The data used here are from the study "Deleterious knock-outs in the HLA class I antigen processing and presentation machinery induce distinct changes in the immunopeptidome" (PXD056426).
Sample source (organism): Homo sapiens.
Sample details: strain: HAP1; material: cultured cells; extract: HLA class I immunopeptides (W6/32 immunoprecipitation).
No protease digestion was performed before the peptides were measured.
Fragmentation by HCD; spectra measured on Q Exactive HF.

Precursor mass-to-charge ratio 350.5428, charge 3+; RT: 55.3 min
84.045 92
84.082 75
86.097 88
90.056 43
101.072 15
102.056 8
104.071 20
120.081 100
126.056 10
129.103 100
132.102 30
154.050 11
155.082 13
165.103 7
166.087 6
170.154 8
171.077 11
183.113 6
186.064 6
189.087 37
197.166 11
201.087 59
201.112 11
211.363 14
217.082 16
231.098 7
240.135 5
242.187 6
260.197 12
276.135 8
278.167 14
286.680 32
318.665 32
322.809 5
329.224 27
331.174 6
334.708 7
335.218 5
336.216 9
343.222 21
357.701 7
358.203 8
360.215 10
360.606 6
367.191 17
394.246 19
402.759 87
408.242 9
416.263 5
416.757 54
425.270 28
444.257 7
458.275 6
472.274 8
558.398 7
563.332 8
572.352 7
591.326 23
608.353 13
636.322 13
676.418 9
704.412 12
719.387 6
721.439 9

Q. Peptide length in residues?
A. Peptide length = 9 residues.

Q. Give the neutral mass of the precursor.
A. The expression (m/z − 1.00728) × 3 evaluates to 1048.607 Da.

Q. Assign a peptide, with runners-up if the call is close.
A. KLSSRIFQA
Confidence: 99%

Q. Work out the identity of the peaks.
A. 84.045 [Imm-Q-NH3]; 84.082 [Imm-K-NH3]; 86.097 [Imm-L/I]; 90.056 [y1]; 101.072 [Imm-Q]; 120.081 [Imm-F]; 201.087 [y2-NH3]; 242.187 [b2]; 278.167 [b5-NH3++]; 286.680 [b5++]; 331.174 [internal-SSR]; 334.708 [b6-NH3++]; 343.222 [b6++]; 408.242 [b7-NH3++]; 416.757 [b7++]; 444.257 [internal-LSSR]; 472.274 [b8-NH3++]; 572.352 [b5]